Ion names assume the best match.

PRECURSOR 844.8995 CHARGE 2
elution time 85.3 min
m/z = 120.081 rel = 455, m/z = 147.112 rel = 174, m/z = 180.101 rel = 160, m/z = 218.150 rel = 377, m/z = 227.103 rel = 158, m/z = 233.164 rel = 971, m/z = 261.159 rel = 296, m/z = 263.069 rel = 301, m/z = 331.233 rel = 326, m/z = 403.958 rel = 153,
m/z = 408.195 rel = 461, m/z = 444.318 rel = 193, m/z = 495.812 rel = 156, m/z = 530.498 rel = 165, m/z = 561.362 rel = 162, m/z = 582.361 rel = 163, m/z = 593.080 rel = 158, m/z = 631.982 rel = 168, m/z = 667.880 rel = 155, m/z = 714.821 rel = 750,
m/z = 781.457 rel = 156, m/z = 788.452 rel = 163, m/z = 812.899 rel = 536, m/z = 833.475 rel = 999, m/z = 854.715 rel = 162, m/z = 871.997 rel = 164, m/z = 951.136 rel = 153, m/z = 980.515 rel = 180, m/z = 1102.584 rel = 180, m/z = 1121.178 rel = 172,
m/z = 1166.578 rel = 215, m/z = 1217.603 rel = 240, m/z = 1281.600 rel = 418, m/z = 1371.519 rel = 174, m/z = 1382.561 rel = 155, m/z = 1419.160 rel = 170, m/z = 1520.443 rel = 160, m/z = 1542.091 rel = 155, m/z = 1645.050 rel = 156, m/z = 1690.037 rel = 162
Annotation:
| m/z | ion |
|---|---|
| 120.081 | Imm-F |
| 147.112 | y1 |
| 218.150 | y2 |
| 227.103 | internal PE |
| 233.164 | a2 |
| 261.159 | b2 |
| 263.069 | internal M(ox)D |
| 331.233 | y3 |
| 408.195 | b3 |
| 444.318 | y4 |
| 714.821 | y12++ |
| 812.899 | parent-CH4SO++ |
| 833.475 | y7 |
| 980.515 | y8 |
| 1102.584 | y10-CH4SO |
| 1166.578 | y10 |
| 1217.603 | y11-CH4SO |
| 1281.600 | y11 |
Interpretation: FIM(ox)DGEM(ox)PEYLLAK, near certain, 99%
PTMs: oxidation on M3 and oxidation on M7
Chemical formula: C76H117N15O24S2
Calculated monoisotopic mass: 1687.7837 Da
Share of listed intensity explained: 67%
Backbone bonds with an ion: 9 of 13
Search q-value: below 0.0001
Measured neutral mass: 1687.784 Da
Residues whose order the peaks leave open: F1-I2, G5-E6, P8-Y10

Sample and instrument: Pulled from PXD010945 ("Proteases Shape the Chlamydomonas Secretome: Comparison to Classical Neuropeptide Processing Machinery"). Biological source: Chlamydomonas reinhardtii. Sample details: material: soluble secretome of mating gametes; extract: SDS-PAGE gel slice, tryptic digest. Digestion protease: trypsin. These spectra were measured on Orbitrap Fusion.